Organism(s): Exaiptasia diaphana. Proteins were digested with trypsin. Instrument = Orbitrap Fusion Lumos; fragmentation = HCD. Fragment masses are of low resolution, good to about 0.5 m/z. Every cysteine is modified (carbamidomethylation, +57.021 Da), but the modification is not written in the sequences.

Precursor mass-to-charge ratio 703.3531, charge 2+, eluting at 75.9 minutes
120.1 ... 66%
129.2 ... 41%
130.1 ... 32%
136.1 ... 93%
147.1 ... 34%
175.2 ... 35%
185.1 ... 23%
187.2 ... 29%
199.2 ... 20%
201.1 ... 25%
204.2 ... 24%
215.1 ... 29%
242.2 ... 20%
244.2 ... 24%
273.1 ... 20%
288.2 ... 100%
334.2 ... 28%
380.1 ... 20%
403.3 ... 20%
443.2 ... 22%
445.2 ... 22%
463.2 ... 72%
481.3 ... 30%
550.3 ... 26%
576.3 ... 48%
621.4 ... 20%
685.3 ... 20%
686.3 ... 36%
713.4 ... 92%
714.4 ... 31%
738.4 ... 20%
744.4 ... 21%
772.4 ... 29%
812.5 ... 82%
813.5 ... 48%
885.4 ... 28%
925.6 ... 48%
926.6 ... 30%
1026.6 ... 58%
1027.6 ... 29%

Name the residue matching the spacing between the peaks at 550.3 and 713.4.
They sit 163.1 apart, and that matches tyrosine (Y) (residue mass 163.1).

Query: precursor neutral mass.
1404.692 Da. Working: subtract the proton mass 1.00728 from the m/z, then multiply by 2.

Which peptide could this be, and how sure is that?
(ac)-SSYTLVYFDLR
Reliability: very strong, 99%

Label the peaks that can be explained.
y2 = 288.2 | immonium Y = 136.1 | y5 = 713.4 | y6 = 812.5 | b4-18 = 463.2 | immonium F = 120.1 | y8 = 1026.6 | y7 = 925.6 | b5-18 = 576.3 | y6 isotope = 813.5 | y1 = 175.2 | y5 isotope = 714.4 | b4 = 481.3 | y7 isotope = 926.6 | y8 isotope = 1027.6 | y4 = 550.3 | b2-18 = 199.2 | b3 = 380.1 | y3 = 403.3

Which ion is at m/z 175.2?
The ion observed at m/z 175.2 is y1. It represents the last residue (R), charge 1+.